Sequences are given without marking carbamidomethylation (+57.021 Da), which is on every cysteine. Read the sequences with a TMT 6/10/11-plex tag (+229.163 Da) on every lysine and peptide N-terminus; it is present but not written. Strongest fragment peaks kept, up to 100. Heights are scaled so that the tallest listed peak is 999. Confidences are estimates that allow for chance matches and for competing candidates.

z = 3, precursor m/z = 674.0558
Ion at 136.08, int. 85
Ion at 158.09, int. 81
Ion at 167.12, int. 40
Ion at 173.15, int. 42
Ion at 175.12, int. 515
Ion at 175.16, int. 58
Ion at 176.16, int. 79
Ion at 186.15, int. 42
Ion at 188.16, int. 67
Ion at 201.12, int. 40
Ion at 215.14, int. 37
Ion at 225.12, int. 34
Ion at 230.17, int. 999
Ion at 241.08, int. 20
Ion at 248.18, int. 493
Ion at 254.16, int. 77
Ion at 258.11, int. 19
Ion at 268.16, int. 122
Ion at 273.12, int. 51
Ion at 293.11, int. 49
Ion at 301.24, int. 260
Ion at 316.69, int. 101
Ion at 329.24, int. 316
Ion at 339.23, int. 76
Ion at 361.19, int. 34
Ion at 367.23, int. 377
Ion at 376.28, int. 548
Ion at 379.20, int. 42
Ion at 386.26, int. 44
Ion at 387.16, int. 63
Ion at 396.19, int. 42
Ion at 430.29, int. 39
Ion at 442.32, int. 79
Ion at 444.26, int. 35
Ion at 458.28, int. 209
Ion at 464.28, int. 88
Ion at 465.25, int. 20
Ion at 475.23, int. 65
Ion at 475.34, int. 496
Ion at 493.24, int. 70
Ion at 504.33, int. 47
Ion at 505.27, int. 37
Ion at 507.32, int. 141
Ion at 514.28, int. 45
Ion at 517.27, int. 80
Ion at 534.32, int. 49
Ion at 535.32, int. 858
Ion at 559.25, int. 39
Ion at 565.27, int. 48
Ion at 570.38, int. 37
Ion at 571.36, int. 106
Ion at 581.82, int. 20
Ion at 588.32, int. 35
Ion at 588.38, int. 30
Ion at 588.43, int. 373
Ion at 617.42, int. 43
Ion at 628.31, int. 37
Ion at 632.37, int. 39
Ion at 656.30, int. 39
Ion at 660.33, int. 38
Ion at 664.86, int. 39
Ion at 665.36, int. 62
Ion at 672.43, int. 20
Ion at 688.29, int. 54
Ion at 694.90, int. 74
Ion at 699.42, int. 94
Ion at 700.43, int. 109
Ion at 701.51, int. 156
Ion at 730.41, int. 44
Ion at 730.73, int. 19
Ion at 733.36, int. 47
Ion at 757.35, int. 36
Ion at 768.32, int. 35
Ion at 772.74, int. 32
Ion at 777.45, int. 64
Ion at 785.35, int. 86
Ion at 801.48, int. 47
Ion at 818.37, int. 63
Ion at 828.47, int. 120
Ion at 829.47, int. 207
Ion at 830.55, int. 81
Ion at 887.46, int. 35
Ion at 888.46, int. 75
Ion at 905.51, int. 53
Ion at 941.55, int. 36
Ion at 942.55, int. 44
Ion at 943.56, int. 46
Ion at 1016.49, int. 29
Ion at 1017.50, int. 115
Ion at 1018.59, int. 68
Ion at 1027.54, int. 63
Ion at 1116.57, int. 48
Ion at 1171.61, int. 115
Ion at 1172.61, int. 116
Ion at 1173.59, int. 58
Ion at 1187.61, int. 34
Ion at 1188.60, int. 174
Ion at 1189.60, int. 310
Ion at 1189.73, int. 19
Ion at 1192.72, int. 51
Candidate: HPAPPPSNYEILVK
Assignment confidence: 99%
Modified residues: only the fixed ones | Chemical formula: C89[13C]8H152N20[15N]2O24 | Calculated mass: 2019.1559 Da | Intensity explained: 48% | Backbone bonds with an ion: 10 of 13 | From protein: Exosome complex exonuclease RRP44 (DIS3, Q9Y2L1)
Annotation:
- 136.08: Y immonium
- 230.17: intact tag
- 268.16: b_3^2
- 316.69: b_4^2
- 339.23: a_1
- 367.23: b_1
- 376.28: y_1
- 379.20: int PPPS
- 396.19: int PPSN
- 464.28: b_2
- 475.34: y_2
- 493.24: int PPPSN
- 505.27: b_8-18^2
- 507.32: a_3
- 514.28: b_8^2
- 535.32: b_3
- 559.25: int PPSNY
- 588.43: y_3
- 632.37: b_4
- 656.30: int PPPSNY
- 660.33: b_10^2
- 688.29: int PPSNYE
- 694.90: y_10^2
- 701.51: y_4
- 830.55: y_5
- 1027.54: b_8
- 1172.61: b_9-18
- 1173.59: b_9-17
Further peaks fit a co-eluting peptide: VELQELNDR, charge 2, m/z 672.87; its peaks: y_1 175.12, b_2 458.28, y_4 517.27, b_3 571.36, b_4 699.42, b_5 828.47, y_7 887.46, b_6 941.55, y_8 1016.49

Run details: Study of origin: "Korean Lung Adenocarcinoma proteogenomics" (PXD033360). Source organism: Homo sapiens. Conditions of this sample: material: lung tissue; clinical group: never-smoker lung adenocarcinoma without EGFR or ALK alteration; extract: tryptic peptides, high-pH reversed-phase fraction, global proteome; fraction: 21. Protease: trypsin. Mass spectrometer: Q Exactive. Fragmentation method: HCD.